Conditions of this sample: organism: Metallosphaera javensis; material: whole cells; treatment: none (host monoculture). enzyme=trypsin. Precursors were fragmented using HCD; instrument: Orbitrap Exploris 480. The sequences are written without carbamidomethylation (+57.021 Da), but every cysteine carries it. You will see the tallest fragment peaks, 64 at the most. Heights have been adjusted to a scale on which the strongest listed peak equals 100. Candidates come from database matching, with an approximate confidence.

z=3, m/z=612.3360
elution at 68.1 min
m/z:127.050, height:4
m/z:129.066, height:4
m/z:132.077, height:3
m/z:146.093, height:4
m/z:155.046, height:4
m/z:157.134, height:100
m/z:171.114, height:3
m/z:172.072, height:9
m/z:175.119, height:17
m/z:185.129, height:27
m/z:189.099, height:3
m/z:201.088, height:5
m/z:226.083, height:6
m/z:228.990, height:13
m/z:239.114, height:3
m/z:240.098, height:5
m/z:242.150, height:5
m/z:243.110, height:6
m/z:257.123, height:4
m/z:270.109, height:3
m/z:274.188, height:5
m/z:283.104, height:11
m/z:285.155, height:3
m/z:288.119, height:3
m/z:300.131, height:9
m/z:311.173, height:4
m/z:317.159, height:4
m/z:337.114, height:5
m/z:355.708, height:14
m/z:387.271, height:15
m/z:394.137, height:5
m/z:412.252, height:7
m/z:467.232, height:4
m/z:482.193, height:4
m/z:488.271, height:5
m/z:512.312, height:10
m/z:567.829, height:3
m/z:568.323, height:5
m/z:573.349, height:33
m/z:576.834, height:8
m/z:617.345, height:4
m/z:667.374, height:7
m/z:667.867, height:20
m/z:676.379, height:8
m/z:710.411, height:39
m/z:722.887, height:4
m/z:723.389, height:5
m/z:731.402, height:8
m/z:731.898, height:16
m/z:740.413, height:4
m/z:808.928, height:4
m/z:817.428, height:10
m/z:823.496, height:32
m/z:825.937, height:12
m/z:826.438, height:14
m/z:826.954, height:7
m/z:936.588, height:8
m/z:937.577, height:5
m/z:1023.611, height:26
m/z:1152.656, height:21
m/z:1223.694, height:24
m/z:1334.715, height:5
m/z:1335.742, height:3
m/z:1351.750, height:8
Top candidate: ALGNQQAESILHWLVR
Match probability: 99%
Calculated mass: 1833.9850 Da
Precursor mass error: +0.7 ppm
Bonds covered: 14 of 15
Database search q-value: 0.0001
Measured neutral mass: 1833.986 Da
Order not fixed by the main ion series: A1-L2
Labelled peaks:
m/z:127.050, height:4, ann:unknown
m/z:129.066, height:4, ann:unknown
m/z:132.077, height:3, ann:unknown
m/z:146.093, height:4, ann:unknown
m/z:155.046, height:4, ann:unknown
m/z:157.134, height:100, ann:a2+
m/z:171.114, height:3, ann:internal LG
m/z:172.072, height:9, ann:internal GN
m/z:175.119, height:17, ann:y1+
m/z:185.129, height:27, ann:b2+
m/z:189.099, height:3, ann:unknown
m/z:201.088, height:5, ann:internal AE
m/z:226.083, height:6, ann:unknown
m/z:228.990, height:13, ann:unknown
m/z:239.114, height:3, ann:unknown
m/z:240.098, height:5, ann:unknown
m/z:242.150, height:5, ann:b3+
m/z:243.110, height:6, ann:internal NQ
m/z:257.123, height:4, ann:internal QQ
m/z:270.109, height:3, ann:internal AES-H2O
m/z:274.188, height:5, ann:y2+
m/z:283.104, height:11, ann:unknown
m/z:285.155, height:3, ann:internal LGN
m/z:288.119, height:3, ann:internal AES
m/z:300.131, height:9, ann:internal GNQ
m/z:311.173, height:4, ann:unknown
m/z:317.159, height:4, ann:unknown
m/z:337.114, height:5, ann:unknown
m/z:355.708, height:14, ann:y5++
m/z:387.271, height:15, ann:y3+
m/z:394.137, height:5, ann:unknown
m/z:412.252, height:7, ann:y6++
m/z:467.232, height:4, ann:unknown
m/z:482.193, height:4, ann:unknown
m/z:488.271, height:5, ann:unknown
m/z:512.312, height:10, ann:y8++
m/z:567.829, height:3, ann:y9-H2O++
m/z:568.323, height:5, ann:y9-NH3++
m/z:573.349, height:33, ann:y4+
m/z:576.834, height:8, ann:y9++
m/z:617.345, height:4, ann:unknown
m/z:667.374, height:7, ann:y11-H2O++
m/z:667.867, height:20, ann:y11-NH3++
m/z:676.379, height:8, ann:y11++
m/z:710.411, height:39, ann:y5+
m/z:722.887, height:4, ann:unknown
m/z:723.389, height:5, ann:unknown
m/z:731.402, height:8, ann:y12-H2O++
m/z:731.898, height:16, ann:y12-NH3++
m/z:740.413, height:4, ann:y12++
m/z:808.928, height:4, ann:unknown
m/z:817.428, height:10, ann:y14-NH3++
m/z:823.496, height:32, ann:y6+
m/z:825.937, height:12, ann:y14++
m/z:826.438, height:14, ann:y14++ isotope
m/z:826.954, height:7, ann:unknown
m/z:936.588, height:8, ann:y7+
m/z:937.577, height:5, ann:unknown
m/z:1023.611, height:26, ann:y8+
m/z:1152.656, height:21, ann:y9+
m/z:1223.694, height:24, ann:y10+
m/z:1334.715, height:5, ann:y11-NH3+
m/z:1335.742, height:3, ann:unknown
m/z:1351.750, height:8, ann:y11+